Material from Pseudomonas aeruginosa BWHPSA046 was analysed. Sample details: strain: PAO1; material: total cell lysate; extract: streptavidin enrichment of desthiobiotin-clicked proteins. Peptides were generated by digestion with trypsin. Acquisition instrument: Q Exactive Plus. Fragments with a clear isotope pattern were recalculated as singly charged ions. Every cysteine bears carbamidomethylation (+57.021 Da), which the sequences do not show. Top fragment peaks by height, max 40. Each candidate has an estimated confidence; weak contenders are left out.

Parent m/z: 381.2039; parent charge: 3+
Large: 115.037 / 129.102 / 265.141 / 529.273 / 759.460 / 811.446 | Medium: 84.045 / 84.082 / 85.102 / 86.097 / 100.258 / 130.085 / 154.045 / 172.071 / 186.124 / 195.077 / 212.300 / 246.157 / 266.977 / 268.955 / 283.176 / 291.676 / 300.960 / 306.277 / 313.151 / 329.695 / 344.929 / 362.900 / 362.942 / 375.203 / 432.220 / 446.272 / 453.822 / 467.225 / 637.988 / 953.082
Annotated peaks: 84.045 -> E-H2O immonium | 84.082 -> K-NH3 immonium | 246.157 -> y2 | 265.141 -> y5(2+) | 283.176 -> PGK internal | 313.151 -> b3-H2O | 375.203 -> y3 | 432.220 -> y4 | 467.225 -> b5-H2O | 529.273 -> y5 | 811.446 -> y8
ID: QTTPGKPGEAR
P(correct): 99%
Mods: none
Molecular formula: C47H80N16O17
Monoisotopic mass: 1140.5887 Da
Intensity explained: 42%
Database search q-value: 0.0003
Neutral mass: 1140.590 Da
Residues whose order the peaks leave open: Q1-T3, P4-K6, A10-R11